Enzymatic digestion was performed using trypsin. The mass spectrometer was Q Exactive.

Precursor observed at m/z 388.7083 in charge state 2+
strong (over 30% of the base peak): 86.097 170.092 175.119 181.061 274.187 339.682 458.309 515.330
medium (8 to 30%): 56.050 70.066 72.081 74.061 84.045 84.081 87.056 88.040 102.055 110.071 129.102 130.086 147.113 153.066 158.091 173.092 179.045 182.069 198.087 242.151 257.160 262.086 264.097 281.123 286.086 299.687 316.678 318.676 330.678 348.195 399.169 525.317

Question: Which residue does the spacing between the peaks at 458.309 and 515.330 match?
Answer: Gap: 57.021 | Match: glycine (G) | Residue mass: 57.021

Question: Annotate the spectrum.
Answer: 175.119: y1 +R; 274.187: y2 +V; 458.309: y4 +AI; 515.330: y5 +G; 262.086: b2 +NM[Oxidation]; 158.091: y1-NH3; 257.160: y2-NH3; 198.087: b2-CH4SO; 87.056: a1; 242.151: int GAI; 72.081: V immonium; 86.097: L/I immonium

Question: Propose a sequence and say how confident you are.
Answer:
1. NM[Oxidation]GAIVR (prob. 98%)

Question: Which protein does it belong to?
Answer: proton-translocating NAD(P)(+) transhydrogenase (MEDL_67660, A0A8S3VMN0), residues 237 to 243.

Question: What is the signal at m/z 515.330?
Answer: m/z 515.330 corresponds to y5, i.e. the last 5 residues (GAIVR), charge 1+.

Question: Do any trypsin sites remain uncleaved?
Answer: None present.